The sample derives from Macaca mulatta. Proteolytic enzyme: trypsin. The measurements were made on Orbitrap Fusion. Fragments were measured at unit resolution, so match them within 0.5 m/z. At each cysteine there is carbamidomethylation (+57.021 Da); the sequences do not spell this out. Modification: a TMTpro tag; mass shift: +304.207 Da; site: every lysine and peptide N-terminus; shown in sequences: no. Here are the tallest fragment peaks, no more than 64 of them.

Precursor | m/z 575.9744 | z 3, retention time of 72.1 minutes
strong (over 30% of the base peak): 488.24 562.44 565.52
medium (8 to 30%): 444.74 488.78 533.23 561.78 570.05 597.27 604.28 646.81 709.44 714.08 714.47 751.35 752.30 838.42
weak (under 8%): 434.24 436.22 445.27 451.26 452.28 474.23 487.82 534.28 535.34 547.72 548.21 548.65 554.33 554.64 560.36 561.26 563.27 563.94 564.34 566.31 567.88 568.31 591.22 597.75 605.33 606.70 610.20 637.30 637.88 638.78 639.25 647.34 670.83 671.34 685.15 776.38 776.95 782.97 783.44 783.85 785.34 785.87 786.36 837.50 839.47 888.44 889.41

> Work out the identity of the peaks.
mz,ion
434.24,y3 +MQR
533.23,y4 +V
604.28,y5 +A
751.35,y6 +F
888.44,y7 +H
444.74,y7^2
709.44,b4
838.42,b5 +E
488.24,b6^2 +H
561.78,b7^2 +F
597.27,b8^2 +A
646.81,b9^2 +V
570.05,prec-H2O^3
605.33,y5 M+1
752.30,y6 M+1
839.47,b5 M+1
889.41,y7 M+1

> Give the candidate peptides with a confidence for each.
SAVFEHFAVMQR
Confidence: 0.99

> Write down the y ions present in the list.
y3, y4, y5, y6 and y7.

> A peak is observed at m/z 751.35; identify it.
mz=751.35; ion=y6; description=the last 6 residues (FAVMQR), charge 1+

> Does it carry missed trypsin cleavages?
Zero.

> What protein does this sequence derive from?
Vitronectin (EGK_08321, G7NGJ1), residues 309 to 320; the same sequence is also encoded elsewhere (other genes: 1).